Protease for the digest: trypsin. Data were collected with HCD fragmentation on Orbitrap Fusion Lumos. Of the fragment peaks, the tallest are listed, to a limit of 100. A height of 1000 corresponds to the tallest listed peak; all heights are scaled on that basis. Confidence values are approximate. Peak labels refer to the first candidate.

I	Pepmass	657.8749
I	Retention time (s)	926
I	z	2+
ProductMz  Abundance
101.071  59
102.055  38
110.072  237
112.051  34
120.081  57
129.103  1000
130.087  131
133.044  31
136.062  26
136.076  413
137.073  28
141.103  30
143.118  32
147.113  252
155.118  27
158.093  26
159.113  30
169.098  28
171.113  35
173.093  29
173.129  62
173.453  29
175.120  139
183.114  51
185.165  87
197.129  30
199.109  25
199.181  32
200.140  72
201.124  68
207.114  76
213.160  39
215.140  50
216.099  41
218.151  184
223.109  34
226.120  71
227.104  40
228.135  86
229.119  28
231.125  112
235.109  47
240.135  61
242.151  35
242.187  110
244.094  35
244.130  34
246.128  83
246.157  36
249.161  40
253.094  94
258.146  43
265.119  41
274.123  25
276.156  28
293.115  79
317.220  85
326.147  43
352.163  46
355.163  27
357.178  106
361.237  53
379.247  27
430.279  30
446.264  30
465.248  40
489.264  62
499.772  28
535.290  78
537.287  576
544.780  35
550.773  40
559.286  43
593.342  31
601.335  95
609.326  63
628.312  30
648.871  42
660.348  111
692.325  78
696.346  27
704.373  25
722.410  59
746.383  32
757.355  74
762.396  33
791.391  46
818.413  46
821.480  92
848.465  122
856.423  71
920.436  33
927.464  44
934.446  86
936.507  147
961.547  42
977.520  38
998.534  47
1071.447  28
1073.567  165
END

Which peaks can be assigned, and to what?
  129.10 y1-H2O
  537.29 y9^2
  136.08 imm Y
  147.11 y1
  110.07 imm H
  218.15 y2
  1073.57 y9
  936.51 y8
  130.09 y1-NH3
  242.19 b2
  601.34 y10^2
  821.48 y7
  317.22 y3
  200.14 y2-H2O
  201.12 y2-NH3
  609.33 y5
  722.41 y6
  361.24 b3-H2O
  998.53 b8
  352.16 internal HDV
  648.87 parent-H2O^2
  465.25 internal HDVL
  102.06 imm E
  593.34 b5
  446.26 y4
  499.77 b8^2
  379.25 b3

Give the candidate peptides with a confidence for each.
IKHDVLYEVAK
Reliability: 99%

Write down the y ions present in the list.
y1, y2, y3, y4, y5, y6, y7, y8, y9 and y10.

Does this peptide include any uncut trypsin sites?
No cut occurred after K2, so the count is 1.

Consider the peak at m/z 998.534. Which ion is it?
That peak, m/z 998.534, is b8: the first 8 residues (IKHDVLYE), charge 1+.